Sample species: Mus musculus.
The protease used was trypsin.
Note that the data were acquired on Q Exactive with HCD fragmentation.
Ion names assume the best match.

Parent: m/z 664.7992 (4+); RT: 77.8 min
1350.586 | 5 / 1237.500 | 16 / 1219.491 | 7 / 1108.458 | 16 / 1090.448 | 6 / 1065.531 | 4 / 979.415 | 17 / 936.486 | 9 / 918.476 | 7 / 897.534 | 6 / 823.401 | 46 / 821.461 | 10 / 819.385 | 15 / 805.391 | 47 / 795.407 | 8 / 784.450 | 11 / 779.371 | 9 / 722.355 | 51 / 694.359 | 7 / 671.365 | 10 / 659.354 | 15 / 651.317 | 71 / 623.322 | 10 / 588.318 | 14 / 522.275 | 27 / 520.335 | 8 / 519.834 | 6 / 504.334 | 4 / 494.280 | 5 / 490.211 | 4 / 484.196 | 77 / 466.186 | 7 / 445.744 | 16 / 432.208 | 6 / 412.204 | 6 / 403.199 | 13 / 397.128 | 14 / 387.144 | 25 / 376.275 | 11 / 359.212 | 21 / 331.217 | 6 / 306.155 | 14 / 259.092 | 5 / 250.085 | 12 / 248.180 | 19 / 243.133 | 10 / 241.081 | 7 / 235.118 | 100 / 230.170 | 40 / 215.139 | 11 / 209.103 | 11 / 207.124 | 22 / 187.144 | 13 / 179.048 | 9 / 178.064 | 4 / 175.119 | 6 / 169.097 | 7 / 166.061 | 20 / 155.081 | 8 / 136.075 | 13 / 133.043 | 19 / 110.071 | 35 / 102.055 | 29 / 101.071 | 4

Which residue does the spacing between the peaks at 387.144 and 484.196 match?
The difference is 97.052, which corresponds to proline (P), residue mass 97.053.

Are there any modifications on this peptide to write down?
Yes, modified as follows: a TMT 6/10/11-plex tag on the N-terminus, carbamidomethylation on C9, carbamidomethylation on C10, a TMT 6/10/11-plex tag on K12 and carbamidomethylation on C18.

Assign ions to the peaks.
179.048: y1 +C[Carbamidomethyl]
250.085: y2 +A
387.144: y3 +H
484.196: y4 +P
359.212: b1 +[TMT6plex]-E
522.275: b2 +Y
651.317: b3 +E
722.355: b4 +A
823.401: b5 +T
936.486: b6 +L
1065.531: b7 +E
466.186: y4-H2O
805.391: b5-H2O
918.476: b6-H2O
331.217: a1
494.280: a2
623.322: a3
694.359: a4
795.407: a5
187.144: int TL-CO
207.124: int PH-CO
209.103: int HA
215.139: int TL
235.118: int PH
241.081: int EE-H2O
243.133: int LE
259.092: int EE
306.155: int PHA
588.318: int K[TMT6plex]DD
659.354: int AK[TMT6plex]DD
102.055: Imm-E
110.071: Imm-H
133.043: Imm-C(cam)
136.075: Imm-Y
230.170: intact tag

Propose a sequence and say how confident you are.
[TMT6plex]-EYEATLEEC[Carbamidomethyl]C[Carbamidomethyl]AK[TMT6plex]DDPHAC[Carbamidomethyl]
Match confidence: almost certain

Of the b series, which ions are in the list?
b1, b2, b3, b4, b5, b6 and b7.

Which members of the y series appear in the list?
y1, y2, y3 and y4.